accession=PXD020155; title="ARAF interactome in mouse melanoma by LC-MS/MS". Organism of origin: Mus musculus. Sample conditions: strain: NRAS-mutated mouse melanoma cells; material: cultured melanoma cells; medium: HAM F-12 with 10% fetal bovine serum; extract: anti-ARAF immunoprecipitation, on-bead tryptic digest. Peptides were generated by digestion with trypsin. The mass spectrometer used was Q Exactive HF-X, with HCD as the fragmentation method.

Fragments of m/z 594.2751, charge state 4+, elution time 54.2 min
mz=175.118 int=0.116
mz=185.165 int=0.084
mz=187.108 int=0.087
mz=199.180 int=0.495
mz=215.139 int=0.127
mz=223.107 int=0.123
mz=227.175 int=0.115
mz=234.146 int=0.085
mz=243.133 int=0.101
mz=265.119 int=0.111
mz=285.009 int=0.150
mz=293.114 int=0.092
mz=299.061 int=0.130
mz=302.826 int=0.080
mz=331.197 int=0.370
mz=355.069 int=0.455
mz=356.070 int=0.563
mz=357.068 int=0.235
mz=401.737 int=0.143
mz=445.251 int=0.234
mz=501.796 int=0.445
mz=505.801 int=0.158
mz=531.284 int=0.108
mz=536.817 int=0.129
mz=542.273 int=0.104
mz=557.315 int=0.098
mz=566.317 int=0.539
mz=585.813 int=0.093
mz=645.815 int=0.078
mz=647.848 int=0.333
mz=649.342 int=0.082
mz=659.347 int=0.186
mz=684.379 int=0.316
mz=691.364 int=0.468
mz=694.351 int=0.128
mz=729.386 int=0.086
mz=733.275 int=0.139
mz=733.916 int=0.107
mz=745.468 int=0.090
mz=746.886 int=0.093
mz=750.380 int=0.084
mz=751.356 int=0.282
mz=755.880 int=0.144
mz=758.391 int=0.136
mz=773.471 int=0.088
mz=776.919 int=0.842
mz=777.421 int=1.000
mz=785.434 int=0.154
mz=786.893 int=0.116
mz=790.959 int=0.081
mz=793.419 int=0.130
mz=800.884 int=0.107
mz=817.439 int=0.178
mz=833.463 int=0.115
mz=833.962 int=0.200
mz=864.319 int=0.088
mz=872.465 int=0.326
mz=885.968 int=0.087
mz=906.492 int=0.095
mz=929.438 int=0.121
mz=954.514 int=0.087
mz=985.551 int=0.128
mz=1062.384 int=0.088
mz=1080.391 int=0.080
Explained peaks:
  175.118 y_1 +R
  401.737 y_6^2
  445.251 y_7^2 +S
  501.796 y_8^2 +I
  566.317 y_9^2 +E
  647.848 y_10^2 +Y
  691.364 y_11^2 +S
  755.880 y_12^2 +E
  929.438 y_15^2 +ESM
  293.114 b_2 +YE
  733.275 b_6
  864.319 b_7 +M
  1080.391 b_9 +ES
  785.434 y_6-NH3
  872.465 y_7-NH3
  985.551 y_8-NH3
  557.315 y_9-H2O^2
  746.886 y_12-H2O^2
  1062.384 b_9-H2O
  265.119 a_2
Possible identities:
1. YESHESMESYEISPFINRR - 99%
PTMs: none
Calculated monoisotopic mass: 2373.0696 Da
Error: +0.7 ppm
Explained intensity: 32%
Protein: Matrix Gla protein (Mgp, P19788)
Location: 20-38
Protein's organism: Mus musculus
Neutral mass: 2373.071 Da
Specificity: one end was not made by the enzyme
Order not fixed by the main ion series: Y1-E2, S3-H4, E5-S6, P14-R18